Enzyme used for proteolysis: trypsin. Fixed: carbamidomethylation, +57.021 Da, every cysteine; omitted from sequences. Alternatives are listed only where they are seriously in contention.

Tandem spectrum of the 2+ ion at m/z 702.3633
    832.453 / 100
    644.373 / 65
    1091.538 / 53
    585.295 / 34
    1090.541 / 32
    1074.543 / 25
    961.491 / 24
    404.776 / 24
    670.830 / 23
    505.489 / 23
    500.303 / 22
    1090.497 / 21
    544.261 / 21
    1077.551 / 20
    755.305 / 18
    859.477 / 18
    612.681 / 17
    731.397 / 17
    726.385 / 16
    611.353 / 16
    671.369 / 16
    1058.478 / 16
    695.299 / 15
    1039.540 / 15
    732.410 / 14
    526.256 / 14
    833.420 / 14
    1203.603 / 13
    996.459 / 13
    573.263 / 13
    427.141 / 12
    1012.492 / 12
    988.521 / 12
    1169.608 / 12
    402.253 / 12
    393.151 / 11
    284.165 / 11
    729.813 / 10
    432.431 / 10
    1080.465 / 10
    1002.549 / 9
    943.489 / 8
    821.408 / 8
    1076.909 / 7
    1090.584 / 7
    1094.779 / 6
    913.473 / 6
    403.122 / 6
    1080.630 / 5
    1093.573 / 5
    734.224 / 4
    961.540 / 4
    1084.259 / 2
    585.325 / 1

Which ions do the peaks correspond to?
402.25 -> y3 +LNR, 644.37 -> y5 +LE, 731.40 -> y6 +S, 832.45 -> y7 +T, 961.49 -> y8 +E, 1090.54 -> y9 +E, 1203.60 -> y10 +L, 943.49 -> y8-H2O

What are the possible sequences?
EALEETSLELNR
Certainty: 0.99

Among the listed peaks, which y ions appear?
y3, y5, y6, y7, y8, y9 and y10.

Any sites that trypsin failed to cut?
Count: 0.

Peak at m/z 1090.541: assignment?
The signal at m/z 1090.541 is annotated y9: the last 9 residues (EETSLELNR), charge 1+.